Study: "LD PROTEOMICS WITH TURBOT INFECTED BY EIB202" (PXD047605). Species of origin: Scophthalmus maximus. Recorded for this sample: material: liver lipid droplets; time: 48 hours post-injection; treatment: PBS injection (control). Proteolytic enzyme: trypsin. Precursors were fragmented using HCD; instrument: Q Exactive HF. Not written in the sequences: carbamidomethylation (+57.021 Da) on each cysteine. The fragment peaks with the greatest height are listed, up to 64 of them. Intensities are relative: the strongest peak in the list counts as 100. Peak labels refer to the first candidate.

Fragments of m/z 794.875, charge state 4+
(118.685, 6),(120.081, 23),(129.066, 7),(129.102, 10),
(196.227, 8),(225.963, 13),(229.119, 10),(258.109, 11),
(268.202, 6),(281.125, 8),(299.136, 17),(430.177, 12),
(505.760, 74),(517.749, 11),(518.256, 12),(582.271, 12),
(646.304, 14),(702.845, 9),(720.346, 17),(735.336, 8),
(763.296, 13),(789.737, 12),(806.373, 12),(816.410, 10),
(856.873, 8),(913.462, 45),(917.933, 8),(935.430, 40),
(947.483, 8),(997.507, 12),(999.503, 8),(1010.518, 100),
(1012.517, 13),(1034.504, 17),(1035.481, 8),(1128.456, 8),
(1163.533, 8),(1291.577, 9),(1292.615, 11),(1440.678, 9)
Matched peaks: y6 (646.30); y8 (816.41); y9 (913.46); y10 (1010.52); y10(2+) (505.76); y14(2+) (720.35); b6 (735.34); b7 (806.37); b8 (935.43); b9 (1034.50); b10 (1163.53); b11 (1291.58); y1-H2O (129.10); internal EV (229.12); internal EQ (258.11); internal PSN-H2O (281.13); internal PSN (299.14); internal PSNM (430.18); Imm-F (120.08)
Leading candidate: NPVNYFAEVEQLAFDPSNMPPGIEASPDK
Probability correct: 0.90
Formula: C142H210N34O47S
Calculated mass: 3175.4808 Da
Matched intensity: 68%
Cleavages seen: 11 of 28
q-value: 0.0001